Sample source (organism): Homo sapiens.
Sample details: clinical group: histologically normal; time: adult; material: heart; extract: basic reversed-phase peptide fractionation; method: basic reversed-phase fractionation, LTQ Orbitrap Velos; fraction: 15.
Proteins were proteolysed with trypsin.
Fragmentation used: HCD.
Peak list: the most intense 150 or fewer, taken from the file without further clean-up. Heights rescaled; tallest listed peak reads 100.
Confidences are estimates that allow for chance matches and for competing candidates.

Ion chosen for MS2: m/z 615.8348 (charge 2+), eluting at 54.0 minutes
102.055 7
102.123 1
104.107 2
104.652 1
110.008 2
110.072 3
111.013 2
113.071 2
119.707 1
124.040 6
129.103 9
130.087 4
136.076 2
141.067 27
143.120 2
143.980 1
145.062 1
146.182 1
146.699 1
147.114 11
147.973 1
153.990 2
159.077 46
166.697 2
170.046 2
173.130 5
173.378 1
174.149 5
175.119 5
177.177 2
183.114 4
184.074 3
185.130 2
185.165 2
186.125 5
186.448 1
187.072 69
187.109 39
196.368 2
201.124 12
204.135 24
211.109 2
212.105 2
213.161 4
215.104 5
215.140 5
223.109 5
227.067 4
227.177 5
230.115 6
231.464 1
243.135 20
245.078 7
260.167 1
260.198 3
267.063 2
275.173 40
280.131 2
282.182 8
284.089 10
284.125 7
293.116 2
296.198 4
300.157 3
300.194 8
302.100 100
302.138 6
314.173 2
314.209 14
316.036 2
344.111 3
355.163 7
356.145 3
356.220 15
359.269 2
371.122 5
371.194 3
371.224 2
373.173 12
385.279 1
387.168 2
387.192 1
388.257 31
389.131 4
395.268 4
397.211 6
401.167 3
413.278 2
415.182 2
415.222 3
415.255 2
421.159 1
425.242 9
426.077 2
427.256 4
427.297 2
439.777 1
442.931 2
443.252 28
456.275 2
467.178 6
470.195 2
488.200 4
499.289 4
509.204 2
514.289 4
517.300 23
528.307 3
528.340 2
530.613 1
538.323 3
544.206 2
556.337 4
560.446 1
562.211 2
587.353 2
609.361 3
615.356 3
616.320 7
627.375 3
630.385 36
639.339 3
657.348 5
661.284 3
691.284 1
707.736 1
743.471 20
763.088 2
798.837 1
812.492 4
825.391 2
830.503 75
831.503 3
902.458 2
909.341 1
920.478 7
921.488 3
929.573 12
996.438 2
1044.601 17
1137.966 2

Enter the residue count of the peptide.
The peptide is 12 residues long.

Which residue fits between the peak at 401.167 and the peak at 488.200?
The peaks are 87.033 apart, matching serine (S) with residue mass 87.032.

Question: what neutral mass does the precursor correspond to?
1229.655 Da, the result of (m/z minus 1.00728) times 2.

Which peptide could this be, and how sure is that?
{"GQ(deam)DVSILEIAGK": 0.99}

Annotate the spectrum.
- y1 +K, 147.114
- y2 +G, 204.135
- y3 +A, 275.173
- y4 +I, 388.257
- y5 +E, 517.300
- y6 +L, 630.385
- y7 +I, 743.471
- y8 +S, 830.503
- y9 +V, 929.573
- y10 +D, 1044.601
- b2 +GQ(deam), 187.072
- b3 +D, 302.100
- b4 +V, 401.167
- b5 +S, 488.200
- y1-H2O, 129.103
- y1-NH3, 130.087
- y2-H2O, 186.125
- y2-NH3, 187.109
- y5-H2O, 499.289
- y8-H2O, 812.492
- y10-NH3++, 514.289
- b2-NH3, 170.046
- b3-H2O, 284.089
- b5-H2O, 470.195
- a2, 159.077
- a4, 373.173
- SI-CO internal, 173.130
- SI-H2O internal, 183.114
- IA internal, 185.130
- SI internal, 201.124
- DV internal, 215.104
- LE-CO internal, 215.140
- IL internal, 227.177
- LE internal, 243.135
- Q(deam)D internal, 245.078
- VSI-H2O internal, 282.182
- DVS-H2O internal, 284.125
- SIL-H2O internal, 296.198
- VSI internal, 300.194
- DVS internal, 302.138
- EIA internal, 314.173
- SIL internal, 314.209
- ILE internal, 356.220
- EIAG internal, 371.194
- VSIL internal, 413.278
- DVSI internal, 415.222
- LEIA internal, 427.256
- SILE internal, 443.252
- Imm-E, 102.055
- y8 13C, 831.503